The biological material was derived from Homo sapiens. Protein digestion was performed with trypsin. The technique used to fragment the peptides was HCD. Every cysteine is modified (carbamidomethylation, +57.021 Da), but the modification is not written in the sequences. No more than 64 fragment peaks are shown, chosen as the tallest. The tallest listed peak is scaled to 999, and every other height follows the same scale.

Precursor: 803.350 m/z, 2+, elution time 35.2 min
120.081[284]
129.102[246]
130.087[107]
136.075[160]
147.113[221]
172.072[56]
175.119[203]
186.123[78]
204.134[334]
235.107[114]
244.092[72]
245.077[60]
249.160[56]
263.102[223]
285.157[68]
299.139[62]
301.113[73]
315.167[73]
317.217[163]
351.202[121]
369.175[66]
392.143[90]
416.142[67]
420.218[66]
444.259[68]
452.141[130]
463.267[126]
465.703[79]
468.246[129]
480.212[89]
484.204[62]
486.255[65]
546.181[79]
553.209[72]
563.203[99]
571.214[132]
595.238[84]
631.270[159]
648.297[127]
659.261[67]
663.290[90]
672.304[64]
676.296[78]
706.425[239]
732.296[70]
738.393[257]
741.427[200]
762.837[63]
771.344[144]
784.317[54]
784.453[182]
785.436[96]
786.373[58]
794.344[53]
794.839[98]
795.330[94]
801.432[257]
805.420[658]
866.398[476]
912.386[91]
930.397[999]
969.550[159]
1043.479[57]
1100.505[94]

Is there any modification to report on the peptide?
Yes, oxidation on M11.

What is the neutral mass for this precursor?
Using (m/z − 1.00728) × 2, the mass is 1604.685 Da.

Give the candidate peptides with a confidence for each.
FDENGLPTHDM[Oxidation]EGK (0.99)

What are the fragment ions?
ion	m/z
y8	930.397
y8-CH4SO	866.398
y2	204.134
imm. F	120.081
y1-H2O	129.102
b2	263.102
y1	147.113
p-CH4SO^2+	771.344
a6	648.297
a2	235.107
y1-NH3	130.087
b5	563.203
p-NH3^2+	794.839
y10	1100.505
y8-H2O	912.386
b3	392.143
y12-H2O^2+	663.290
y4	480.212
y5	595.238
b5-NH3	546.181
y8^2+	465.703
b6	676.296
y2-H2O	186.123
internal ENG	301.113
y3-H2O	315.167
y6	732.296
internal NGL	285.157
b6-NH3	659.261
internal DENG	416.142
y12^2+	672.304
y9	1043.479
p-H2O^2+	794.344

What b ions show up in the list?
b2, b3, b5 and b6.

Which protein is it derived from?
Cysteine--tRNA ligase, cytoplasmic (CARS1, P49589), residues 701 to 714.

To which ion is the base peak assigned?
m/z 930.397 is identified as y8, representing the last 8 residues (PTHDMEGK), charge 1+.